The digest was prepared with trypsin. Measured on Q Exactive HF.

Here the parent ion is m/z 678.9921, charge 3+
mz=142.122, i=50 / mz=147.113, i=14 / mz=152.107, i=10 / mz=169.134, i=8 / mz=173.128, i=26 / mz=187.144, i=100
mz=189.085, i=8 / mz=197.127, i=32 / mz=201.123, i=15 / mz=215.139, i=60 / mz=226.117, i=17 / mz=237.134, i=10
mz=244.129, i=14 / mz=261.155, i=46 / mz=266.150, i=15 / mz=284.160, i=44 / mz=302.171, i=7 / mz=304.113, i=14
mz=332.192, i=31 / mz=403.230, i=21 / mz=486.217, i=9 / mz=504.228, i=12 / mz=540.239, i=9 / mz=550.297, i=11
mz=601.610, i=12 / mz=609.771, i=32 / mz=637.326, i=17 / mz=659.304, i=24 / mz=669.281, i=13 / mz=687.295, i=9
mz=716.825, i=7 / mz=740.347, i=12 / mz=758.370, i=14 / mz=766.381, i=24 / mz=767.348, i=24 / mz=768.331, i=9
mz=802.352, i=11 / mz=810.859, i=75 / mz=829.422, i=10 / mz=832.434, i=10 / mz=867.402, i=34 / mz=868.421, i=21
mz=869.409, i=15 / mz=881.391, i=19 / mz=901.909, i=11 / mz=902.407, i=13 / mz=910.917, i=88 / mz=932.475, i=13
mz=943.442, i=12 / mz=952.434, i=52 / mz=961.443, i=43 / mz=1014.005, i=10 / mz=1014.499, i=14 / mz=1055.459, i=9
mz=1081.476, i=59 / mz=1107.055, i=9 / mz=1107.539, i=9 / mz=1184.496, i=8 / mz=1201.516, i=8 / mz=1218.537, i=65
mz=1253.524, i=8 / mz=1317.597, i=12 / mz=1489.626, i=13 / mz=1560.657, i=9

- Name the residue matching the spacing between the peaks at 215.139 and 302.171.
  Subtraction gives 87.032, which matches the residue mass of serine (S) (87.032).

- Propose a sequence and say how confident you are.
  ITSLSTDVHEADESFAANK, probability 99%

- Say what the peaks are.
  187.144	a_2
910.917	y_17++
810.859	y_15++
1218.537	y_11
215.139	b_2
1081.476	y_10
952.434	y_9
261.155	y_2
284.160	b_3-H2O
961.443	y_18++
867.402	y_16++
609.771	y_11++
197.127	b_2-H2O
332.192	y_3
173.128	internal SL-CO
767.348	y_14++
659.304	y_12++
766.381	y_7
403.230	y_4
881.391	y_8
637.326	y_6
201.123	internal SL
244.129	y_2-NH3
147.113	y_1
304.113	internal STD
902.407	y_17-NH3++
1317.597	y_12
802.352	y_15-NH3++
550.297	y_5
901.909	y_17-H2O++
237.134	internal VH
1201.516	y_11-NH3
189.085	internal TS
716.825	y_13++
302.171	b_3

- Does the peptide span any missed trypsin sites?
  No.

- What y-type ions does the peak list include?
  y1, y2, y3, y4, y5, y6, y7, y8, y9, y10, y11, y12, y13, y14, y15, y16, y17 and y18.

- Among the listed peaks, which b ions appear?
  b2 and b3.